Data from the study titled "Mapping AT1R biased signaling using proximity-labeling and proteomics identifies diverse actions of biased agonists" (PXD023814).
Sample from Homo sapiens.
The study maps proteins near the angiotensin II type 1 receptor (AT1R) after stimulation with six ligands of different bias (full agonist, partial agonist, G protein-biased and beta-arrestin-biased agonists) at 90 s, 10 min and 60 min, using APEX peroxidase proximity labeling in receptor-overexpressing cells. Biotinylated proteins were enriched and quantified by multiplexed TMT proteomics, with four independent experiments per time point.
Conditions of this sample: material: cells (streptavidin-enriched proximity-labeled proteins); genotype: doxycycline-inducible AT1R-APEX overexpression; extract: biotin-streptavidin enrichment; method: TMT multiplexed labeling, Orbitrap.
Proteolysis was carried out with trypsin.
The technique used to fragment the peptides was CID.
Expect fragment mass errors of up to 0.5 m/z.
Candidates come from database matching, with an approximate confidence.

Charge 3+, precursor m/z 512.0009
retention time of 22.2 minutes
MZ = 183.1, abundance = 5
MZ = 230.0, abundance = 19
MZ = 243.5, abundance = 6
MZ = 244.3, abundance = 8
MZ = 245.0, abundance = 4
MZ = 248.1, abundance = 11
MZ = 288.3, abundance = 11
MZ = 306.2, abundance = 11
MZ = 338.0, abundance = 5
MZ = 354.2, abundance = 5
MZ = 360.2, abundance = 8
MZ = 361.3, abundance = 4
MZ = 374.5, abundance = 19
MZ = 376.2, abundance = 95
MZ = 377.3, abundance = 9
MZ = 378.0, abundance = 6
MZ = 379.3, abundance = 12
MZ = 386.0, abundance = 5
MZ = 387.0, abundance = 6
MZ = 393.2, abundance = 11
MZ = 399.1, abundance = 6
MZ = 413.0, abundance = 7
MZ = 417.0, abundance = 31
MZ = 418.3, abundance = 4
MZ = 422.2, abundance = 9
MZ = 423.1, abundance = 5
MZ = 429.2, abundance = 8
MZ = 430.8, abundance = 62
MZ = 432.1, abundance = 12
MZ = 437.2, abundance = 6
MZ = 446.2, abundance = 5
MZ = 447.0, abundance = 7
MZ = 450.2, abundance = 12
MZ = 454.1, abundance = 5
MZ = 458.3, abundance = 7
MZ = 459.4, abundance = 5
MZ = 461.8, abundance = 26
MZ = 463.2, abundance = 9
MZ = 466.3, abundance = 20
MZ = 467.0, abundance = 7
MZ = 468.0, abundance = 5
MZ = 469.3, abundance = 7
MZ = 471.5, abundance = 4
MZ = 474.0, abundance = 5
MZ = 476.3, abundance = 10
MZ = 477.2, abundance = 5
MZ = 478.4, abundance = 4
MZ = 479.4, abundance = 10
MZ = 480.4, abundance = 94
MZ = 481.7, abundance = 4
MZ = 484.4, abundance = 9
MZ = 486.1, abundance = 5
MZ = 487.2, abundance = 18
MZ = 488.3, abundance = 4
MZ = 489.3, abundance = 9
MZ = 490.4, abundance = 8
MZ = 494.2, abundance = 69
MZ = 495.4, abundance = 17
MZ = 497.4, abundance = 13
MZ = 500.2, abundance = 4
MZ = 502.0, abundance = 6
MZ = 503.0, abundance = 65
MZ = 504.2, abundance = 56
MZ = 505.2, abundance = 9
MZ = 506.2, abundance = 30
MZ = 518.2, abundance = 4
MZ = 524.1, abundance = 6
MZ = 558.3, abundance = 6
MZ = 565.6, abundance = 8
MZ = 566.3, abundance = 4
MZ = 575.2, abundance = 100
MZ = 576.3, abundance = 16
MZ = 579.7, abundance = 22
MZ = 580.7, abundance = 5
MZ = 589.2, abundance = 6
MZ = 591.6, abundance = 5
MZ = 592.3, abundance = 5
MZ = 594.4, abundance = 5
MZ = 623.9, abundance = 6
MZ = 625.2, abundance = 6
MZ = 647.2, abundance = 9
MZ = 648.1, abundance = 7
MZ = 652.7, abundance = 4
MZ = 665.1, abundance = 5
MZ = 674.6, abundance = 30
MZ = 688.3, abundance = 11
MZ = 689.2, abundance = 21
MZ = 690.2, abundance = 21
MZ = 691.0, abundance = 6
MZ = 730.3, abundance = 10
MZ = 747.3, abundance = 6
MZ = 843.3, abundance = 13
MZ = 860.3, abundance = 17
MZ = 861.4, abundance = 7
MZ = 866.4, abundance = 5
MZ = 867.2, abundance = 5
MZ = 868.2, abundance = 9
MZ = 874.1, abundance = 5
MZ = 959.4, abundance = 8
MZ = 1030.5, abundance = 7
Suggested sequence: [TMT6plex]-RLTFLVAQK[TMT6plex]
Confidence in the match: firm
Modifications: a TMT 6/10/11-plex tag on the N-terminus and a TMT 6/10/11-plex tag on K9; Molecular formula: C66[13C]8H126N16[15N]2O16; Precursor mass error: +0.0 ppm; Source protein: Acetyl-CoA carboxylase 1 (ACACA, Q13085); Location: 1326-1334; Precursor neutral mass: 1532.981 Da
Ion assignments: y3 2+ = 288.3, b4 2+ = 374.5, y1 = 376.2, y1 iso1 = 377.3, b5 2+ = 430.8, b6 2+ = 480.4, y2-NH3 = 487.2, y2-NH3 iso1 = 488.3, parent-H2O 3+ = 506.2, y3 = 575.2, y3 iso1 = 576.3, b8 2+ = 579.7, y4 = 674.6, b4 = 747.3, b5 = 860.3, b5 iso1 = 861.4, b6 = 959.4, b7 = 1030.5